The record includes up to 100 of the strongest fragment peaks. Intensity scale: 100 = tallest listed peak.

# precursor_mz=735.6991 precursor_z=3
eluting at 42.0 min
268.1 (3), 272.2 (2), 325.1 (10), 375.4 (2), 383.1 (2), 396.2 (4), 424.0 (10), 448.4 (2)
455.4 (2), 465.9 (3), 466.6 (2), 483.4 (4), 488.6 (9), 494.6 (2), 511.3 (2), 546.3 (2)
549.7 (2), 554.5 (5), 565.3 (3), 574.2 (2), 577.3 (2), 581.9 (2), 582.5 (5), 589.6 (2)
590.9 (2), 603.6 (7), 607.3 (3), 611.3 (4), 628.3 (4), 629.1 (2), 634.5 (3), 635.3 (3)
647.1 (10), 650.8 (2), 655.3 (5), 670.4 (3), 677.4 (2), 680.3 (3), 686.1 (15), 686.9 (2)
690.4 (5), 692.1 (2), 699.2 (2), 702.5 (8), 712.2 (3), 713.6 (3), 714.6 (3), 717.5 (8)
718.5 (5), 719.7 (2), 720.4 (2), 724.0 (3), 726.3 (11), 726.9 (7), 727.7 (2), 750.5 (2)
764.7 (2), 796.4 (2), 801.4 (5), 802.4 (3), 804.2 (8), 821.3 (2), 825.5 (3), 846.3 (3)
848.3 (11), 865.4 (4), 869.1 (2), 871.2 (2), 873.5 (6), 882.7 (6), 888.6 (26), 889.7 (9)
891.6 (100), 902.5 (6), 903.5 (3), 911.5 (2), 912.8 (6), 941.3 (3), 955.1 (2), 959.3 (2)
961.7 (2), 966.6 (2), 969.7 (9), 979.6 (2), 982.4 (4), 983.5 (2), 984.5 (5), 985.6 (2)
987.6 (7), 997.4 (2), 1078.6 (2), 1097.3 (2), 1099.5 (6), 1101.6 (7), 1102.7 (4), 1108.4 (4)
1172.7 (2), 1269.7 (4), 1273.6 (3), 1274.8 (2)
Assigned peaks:
- y5, 577.3
- y8 +PAT, 846.3
- y11++ +YHY, 655.3
- y15++, 848.3
- y16++ +S, 891.6
- y18++ +GV, 969.7
- b3 +VN(-nh3)A, 268.1
- b4 +G, 325.1
- b6 +VS, 511.3
- b8 +SQ, 726.3
- b13++, 680.3
- b19++, 979.6
- y8++ or b5, 424.0
- y18+++ or y11-NH3++, 647.1
First choice: VN(-nh3)AGVSSQGLYHYPATITDTK
How sure: 70%
Alternative assignments: other [30%]

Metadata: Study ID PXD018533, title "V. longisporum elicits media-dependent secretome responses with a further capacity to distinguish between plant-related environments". The specimen is from Verticillium longisporum. Experimental condition: strain: Vl43; material: culture supernatant (exoproteome); medium: simulated xylem medium; time: 4 days in test medium after 4 days pre-culture. The proteins were cleaved with trypsin. Acquisition details: instrument LTQ Orbitrap Velos, fragmentation CID. Fragment masses are of low resolution, good to about 0.5 m/z.